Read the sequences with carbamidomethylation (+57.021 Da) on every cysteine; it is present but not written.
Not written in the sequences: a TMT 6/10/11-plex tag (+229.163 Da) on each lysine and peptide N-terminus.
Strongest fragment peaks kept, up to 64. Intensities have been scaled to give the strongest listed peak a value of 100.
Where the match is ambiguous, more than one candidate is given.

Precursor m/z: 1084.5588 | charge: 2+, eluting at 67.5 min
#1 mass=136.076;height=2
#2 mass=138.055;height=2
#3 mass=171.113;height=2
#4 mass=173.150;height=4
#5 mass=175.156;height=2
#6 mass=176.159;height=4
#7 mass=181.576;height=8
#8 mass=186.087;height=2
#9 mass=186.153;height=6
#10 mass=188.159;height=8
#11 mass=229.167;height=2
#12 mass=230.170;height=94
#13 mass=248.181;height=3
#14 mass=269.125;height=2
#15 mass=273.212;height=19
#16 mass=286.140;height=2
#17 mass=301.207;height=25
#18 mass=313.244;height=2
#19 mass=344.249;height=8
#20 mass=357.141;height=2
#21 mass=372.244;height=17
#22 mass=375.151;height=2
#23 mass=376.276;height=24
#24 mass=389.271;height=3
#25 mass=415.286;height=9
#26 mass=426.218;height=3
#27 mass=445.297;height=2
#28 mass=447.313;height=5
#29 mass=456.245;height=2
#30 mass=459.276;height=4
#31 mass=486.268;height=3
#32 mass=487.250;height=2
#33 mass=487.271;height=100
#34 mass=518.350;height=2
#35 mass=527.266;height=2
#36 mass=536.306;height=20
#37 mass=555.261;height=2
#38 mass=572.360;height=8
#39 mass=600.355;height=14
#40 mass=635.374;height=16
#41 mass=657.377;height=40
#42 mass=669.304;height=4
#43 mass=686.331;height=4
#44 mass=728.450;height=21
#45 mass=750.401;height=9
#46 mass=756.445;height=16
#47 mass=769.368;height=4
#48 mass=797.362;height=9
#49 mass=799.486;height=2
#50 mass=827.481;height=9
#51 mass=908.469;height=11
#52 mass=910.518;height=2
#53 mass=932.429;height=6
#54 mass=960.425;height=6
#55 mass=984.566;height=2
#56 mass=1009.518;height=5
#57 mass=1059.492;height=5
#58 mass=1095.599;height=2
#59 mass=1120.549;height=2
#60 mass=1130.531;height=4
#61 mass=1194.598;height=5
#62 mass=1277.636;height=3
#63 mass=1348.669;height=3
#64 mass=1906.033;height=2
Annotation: y(1) +K (376.276) | y(2) +C (536.306) | y(3) +V (635.374) | y(4) +D (750.401) | y(6) +GT (908.469) | y(7) +T (1009.518) | y(9) +GQ (1194.598) | b(1) +A (301.207) | b(2) +A (372.244) | b(3) +D (487.271) | b(4) +I (600.355) | b(5) +G (657.377) | b(6) +V (756.445) | b(7) +A (827.481) | y(8)-NH3 (1120.549) | y(10)-CH4SO (1277.636) | y(11)-CH4SO (1348.669) | b(8)-CH4SO (910.518) | b(10)-CH4SO (1095.599) | a(1) (273.212) | a(2) (344.249) | a(3) (459.276) | a(4) (572.360) | a(6) (728.450) | a(7) (799.486) | internal-IG (171.113) | internal-GQ (186.087) | internal-DIG (286.140) | internal-TGTD (375.151) | cleaved tag (230.170)
Sequence: AADIGVAM(ox)GQTGTDVCK 99%
PTMs: oxidation on M8
Elemental formula: C84[13C]8H156N22[15N]2O31S2
Theoretical neutral mass: 2167.1019 Da
Precursor error: +0.5 ppm
Matched intensity: 80%
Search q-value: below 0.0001
Protein match: Calcium-transporting ATPase type 2C member 1 (Atp2c1, Q80XR2)
Stretches of unproven order: G9-Q10, G12-T13

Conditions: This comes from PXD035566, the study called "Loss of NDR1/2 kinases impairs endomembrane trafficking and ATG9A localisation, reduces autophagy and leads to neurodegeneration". Organism(s): Mus musculus. Recorded for this sample: strain: C57BL/6J background; material: hippocampus; time: postnatal day 20; extract: total proteome (phospho-enrichment flow-through), high-pH reversed-phase fraction; tmt mix: 5 control and 5 Ndr1/2 double knockout hippocampi; fraction: high-pH fraction 4. The digesting enzyme was trypsin. Spectra were acquired by HCD fragmentation; the instrument was Orbitrap Eclipse.